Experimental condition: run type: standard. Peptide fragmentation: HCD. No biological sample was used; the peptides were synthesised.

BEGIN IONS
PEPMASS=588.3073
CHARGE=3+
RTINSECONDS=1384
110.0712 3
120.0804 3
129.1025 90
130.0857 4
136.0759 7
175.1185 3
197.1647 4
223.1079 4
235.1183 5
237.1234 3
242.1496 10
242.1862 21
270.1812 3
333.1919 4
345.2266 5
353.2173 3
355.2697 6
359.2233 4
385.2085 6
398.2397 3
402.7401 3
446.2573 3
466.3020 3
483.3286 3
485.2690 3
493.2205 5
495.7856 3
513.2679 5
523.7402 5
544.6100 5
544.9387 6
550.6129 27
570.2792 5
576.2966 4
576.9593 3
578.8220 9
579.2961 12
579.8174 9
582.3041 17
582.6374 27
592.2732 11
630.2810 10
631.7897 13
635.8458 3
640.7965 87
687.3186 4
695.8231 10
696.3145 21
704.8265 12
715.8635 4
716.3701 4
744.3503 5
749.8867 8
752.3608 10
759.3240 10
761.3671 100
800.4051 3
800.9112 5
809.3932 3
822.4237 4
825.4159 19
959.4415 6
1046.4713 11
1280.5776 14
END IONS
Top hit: LKIQPHSSLEHC[Carbamidomethyl]WK
Est. probability: 0.99
Matched intensity: 80%
Cleavages seen: 12 of 13
Measured neutral mass: 1761.900 Da
Assigned peaks: 110.07 H immonium, 129.10 y1-H2O, 130.09 y1-NH3, 235.12 PH internal, 242.15 IQ internal, 242.19 b2, 333.19 y2, 355.27 b3, 359.22 b6^2+, 402.74 b7^2+, 446.26 b8^2+, 466.30 b4-NH3, 483.33 b4, 493.22 y3, 523.74 y8^2+, 550.61 y13^3+, 582.30 precursor-H2O^3+, 582.64 precursor-NH3^3+, 592.27 y9^2+, 630.28 y4, 631.79 y10-H2O^2+, 635.85 b11^2+, 640.80 y10^2+, 695.82 y11-H2O^2+, 696.31 y11-NH3^2+, 704.83 y11^2+, 715.86 b12^2+, 716.37 b12^2+ iso1, 752.36 y12-H2O^2+, 759.32 y5, 761.37 y12^2+, 825.42 y13^2+, 959.44 y7, 1046.47 y8, 1280.58 y10